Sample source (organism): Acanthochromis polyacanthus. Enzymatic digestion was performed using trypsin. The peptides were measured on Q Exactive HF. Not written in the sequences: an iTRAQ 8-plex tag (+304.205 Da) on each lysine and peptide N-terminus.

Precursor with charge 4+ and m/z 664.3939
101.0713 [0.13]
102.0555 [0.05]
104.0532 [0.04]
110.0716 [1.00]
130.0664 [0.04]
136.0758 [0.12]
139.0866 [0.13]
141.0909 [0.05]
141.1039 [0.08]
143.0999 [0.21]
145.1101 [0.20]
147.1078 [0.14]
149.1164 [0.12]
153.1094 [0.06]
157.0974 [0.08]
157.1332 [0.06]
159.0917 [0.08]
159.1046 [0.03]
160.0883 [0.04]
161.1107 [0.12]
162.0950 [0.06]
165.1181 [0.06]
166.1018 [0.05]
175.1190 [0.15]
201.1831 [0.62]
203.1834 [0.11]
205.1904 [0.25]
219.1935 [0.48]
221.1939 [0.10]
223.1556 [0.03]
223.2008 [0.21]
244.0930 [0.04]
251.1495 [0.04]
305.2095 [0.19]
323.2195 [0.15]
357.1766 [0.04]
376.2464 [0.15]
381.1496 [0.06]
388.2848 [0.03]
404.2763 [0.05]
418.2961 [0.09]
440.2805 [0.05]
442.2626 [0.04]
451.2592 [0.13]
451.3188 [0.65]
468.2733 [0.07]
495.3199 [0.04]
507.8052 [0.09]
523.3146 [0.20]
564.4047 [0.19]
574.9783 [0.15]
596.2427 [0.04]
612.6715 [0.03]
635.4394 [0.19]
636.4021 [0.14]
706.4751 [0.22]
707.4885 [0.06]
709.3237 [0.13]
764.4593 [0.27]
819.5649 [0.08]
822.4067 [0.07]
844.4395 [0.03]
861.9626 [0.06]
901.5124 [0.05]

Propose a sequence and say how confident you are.
AFLQHILSQHQDLLAAIK 99%

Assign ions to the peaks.
101.0713	immonium Q
110.0716	immonium H
223.1556	int HI-CO
244.0930	int QD
251.1495	int HI
305.2095	intact tag
357.1766	int QDL
376.2464	b1+
381.1496	int HQD
442.2626	b5-H2O++
451.2592	b5++
451.3188	y1+
495.3199	a2+
507.8052	b6++
523.3146	b2+
564.4047	y2+
574.9783	b12+++
612.6715	b13+++
635.4394	y3+
636.4021	b3+
706.4751	y4+
764.4593	b4+
819.5649	y5+
861.9626	b12++
901.5124	b5+

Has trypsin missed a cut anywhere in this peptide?
It has none.

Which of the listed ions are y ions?
y1, y2, y3, y4 and y5.

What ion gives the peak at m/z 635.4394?
That's y3+ at m/z 635.4394, in other words the last 3 residues (AIK), charge 1+.

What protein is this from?
ATP synthase subunit alpha (A0A3Q1G4F0), residues 511 to 528.